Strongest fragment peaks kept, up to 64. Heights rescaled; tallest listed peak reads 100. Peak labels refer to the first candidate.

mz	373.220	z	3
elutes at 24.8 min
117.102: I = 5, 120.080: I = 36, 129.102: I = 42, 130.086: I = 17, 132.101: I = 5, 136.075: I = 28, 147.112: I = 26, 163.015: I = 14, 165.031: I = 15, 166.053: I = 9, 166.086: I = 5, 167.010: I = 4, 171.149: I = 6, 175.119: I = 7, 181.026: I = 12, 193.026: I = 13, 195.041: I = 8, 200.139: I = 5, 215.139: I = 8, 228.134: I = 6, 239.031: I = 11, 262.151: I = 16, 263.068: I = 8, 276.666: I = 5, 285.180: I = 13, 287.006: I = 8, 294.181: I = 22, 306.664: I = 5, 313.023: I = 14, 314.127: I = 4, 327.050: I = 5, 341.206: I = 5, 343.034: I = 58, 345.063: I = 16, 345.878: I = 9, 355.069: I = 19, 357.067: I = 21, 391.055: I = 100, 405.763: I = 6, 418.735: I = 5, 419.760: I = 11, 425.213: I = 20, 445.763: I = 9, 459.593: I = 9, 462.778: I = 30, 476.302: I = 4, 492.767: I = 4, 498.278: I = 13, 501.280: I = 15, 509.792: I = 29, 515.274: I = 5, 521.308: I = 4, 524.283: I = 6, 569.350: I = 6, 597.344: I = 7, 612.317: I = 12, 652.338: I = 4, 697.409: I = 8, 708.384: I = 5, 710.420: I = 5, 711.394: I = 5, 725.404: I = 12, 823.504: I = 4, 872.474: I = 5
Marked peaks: 147.112 -> y1 +K, 294.181 -> y2 +F, 521.308 -> y4 +NI, 445.763 -> y7^2 +RNV, 509.792 -> y8^2 +Q, 228.134 -> b2 +VQ, 498.278 -> b4 +RN, 597.344 -> b5 +V, 711.394 -> b6 +N, 129.102 -> y1-18, 130.086 -> y1-17, 501.280 -> y8-17^2, 200.139 -> a2, 569.350 -> a5, 120.080 -> imm. F
Plausible peptides:
1. VQRNVNIFK [secure, 99%]
Mods: none; Formula: C50H84N16O13; Calculated mass: 1116.6404 Da; Cleavages seen: 7 of 8; Species: Homo sapiens

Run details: The sample analysed here came from Homo sapiens. The study tests how the acetonitrile concentration used to elute MHC class I ligands from C18 cartridges changes which ligands are recovered, including modified peptides and allele-specific ligands. Immunoprecipitated MHC eluates from one cell line lysate were split and eluted with 5%, 20%, 35%, 50% acetonitrile or a sequential mix. The data also support a new MHC class I ligand prediction algorithm. W6/32 immunoprecipitation of MHC class I from CHAPS lysates, TFA elution, split onto C18 Sep-Pak with 5/20/35/50% ACN or sequential elution, C18 desalting; nanoLC (EASY-nLC 1200, C18-AQ, 44 min) on Orbitrap Exploris 480 / Q Exactive, DDA. Recorded for this sample: strain: LP-1; material: cell line MHC class I immunopeptides; extract: sequential acetonitrile elution (mix). These peptides were analyzed without prior protease digestion. Fragmentation was carried out by HCD.